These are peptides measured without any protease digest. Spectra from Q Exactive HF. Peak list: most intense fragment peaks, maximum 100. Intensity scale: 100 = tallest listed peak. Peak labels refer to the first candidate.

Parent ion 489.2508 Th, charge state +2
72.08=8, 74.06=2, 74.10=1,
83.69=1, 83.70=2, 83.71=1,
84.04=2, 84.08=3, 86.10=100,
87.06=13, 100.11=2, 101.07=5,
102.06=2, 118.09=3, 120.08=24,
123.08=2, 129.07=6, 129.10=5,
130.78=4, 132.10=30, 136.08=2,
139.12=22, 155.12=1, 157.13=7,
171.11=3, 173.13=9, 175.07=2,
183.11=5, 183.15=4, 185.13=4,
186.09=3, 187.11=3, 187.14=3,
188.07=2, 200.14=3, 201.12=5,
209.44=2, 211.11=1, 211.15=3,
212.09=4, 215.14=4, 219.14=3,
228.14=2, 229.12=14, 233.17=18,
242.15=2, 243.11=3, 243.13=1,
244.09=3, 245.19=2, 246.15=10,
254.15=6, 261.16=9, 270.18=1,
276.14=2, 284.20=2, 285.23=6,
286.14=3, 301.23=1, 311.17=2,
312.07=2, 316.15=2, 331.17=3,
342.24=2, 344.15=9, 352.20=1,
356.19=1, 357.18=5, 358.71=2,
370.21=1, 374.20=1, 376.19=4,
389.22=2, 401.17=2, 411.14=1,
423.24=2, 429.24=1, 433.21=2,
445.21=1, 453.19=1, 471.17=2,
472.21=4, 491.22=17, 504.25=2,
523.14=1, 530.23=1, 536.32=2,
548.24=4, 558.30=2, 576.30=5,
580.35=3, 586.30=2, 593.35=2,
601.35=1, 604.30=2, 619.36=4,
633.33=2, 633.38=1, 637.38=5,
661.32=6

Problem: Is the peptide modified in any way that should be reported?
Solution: The answer is no.

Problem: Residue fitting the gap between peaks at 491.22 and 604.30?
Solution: The gap comes to 113.08. The residue that fits is leucine or isoleucine (L/I), residue mass 113.08.

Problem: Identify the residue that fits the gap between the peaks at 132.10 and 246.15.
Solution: Between the peaks lies a gap of 114.05, matching asparagine (N), for which the residue mass is 114.04.

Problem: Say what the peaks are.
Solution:
132.10	y1+
246.15	y2+
374.20	y4+
261.16	b2+
376.19	b3+
491.22	b4+
604.30	b5+
661.32	b6+
228.14	y2-H2O+
229.12	y2-NH3+
356.19	y4-H2O+
357.18	y4-NH3+
586.30	b5-H2O+
233.17	a2+
576.30	a5+
633.33	a6+
101.07	internal GA-CO
129.07	internal GA
171.11	internal IG
186.09	internal AN
242.15	internal IGA
243.11	internal GAN
286.14	internal DIG
344.15	internal LDD
401.17	internal DDIG
86.10	imm. L/I
87.06	imm. N
120.08	imm. F

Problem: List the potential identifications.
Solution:
1. FLDDIGANL (high)

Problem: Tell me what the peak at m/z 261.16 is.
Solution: You are looking at b2+ at m/z 261.16, which corresponds to the first 2 residues (FL), charge 1+.

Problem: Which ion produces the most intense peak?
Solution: m/z 86.10 is imm. L/I: the immonium ion of leucine or isoleucine.

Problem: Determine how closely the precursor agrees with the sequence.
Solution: The error is +0.5 ppm relative to the theoretical m/z of 489.2506.

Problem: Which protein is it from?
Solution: Bifunctional epoxide hydrolase 2 (EPHX2, P34913), residues 182 to 190.